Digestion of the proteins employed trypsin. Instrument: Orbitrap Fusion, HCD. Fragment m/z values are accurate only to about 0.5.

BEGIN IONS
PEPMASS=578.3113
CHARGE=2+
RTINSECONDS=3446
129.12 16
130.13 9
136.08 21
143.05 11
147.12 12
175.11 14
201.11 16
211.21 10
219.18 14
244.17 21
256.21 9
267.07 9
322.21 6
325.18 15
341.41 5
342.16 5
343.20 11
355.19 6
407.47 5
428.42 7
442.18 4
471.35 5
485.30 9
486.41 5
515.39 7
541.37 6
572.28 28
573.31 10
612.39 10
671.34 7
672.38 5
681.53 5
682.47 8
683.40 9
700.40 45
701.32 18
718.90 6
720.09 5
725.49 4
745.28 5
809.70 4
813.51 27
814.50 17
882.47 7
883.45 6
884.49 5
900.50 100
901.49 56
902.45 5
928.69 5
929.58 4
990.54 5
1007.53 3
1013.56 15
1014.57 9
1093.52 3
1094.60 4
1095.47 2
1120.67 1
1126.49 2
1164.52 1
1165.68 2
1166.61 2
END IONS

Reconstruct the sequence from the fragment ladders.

Neutral precursor mass: 1154.608 Da, from m/z 578.3113 at charge 2+.

Stepping through the y ions from the C-terminus, beginning from water plus a proton (19.018):
y1 175.11: +156.09 = R
y2 322.21: +147.10 = F
y3 485.30: +163.09 = Y
y4 572.28: +86.98 = S
y5 700.40: +128.12 = K/Q
y6 813.51: +113.11 = L/I
y7 900.50: +86.99 = S
y8 1013.56: +113.06 = L/I
Taking the last y ion from MH+ leaves 142.06 = a gap consistent with A + A

b series from the N-terminal end, starting value H+ (1.007):
b2 143.05: +142.04 = a gap consistent with A + A
b3 256.21: +113.16 = L/I
b4 343.20: +86.99 = S
b 671.34: +328.14 = a gap, not read here
Beyond the last b ion, up to the whole peptide (MH+, less water): 466.26 = a gap, not read here

That gives [142.04 Da]LSL(K/Q)SYFR; these steps do not settle the rest. Mass does not tell L from I, so L stands for either.

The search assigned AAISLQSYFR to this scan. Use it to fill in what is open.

142.04: AA, 142.074 by calculation
The peptide's calculated mass is 1154.608 Da.

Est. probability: 99%
Fragment assignments:
y1: 175.11
y2: 322.21
y3: 485.30
y4: 572.28
y5: 700.40
y6: 813.51
y6++: 407.47
y7: 900.50
y8: 1013.56
b2: 143.05
b3: 256.21
b4: 343.20
b7: 671.34
y5-NH3: 683.40
y7-H2O: 882.47
b4-H2O: 325.18
immonium Y: 136.08
y4 iso1: 573.31
y5 iso1: 701.32
y6 iso1: 814.50
y7 iso1: 901.49
y8 iso1: 1014.57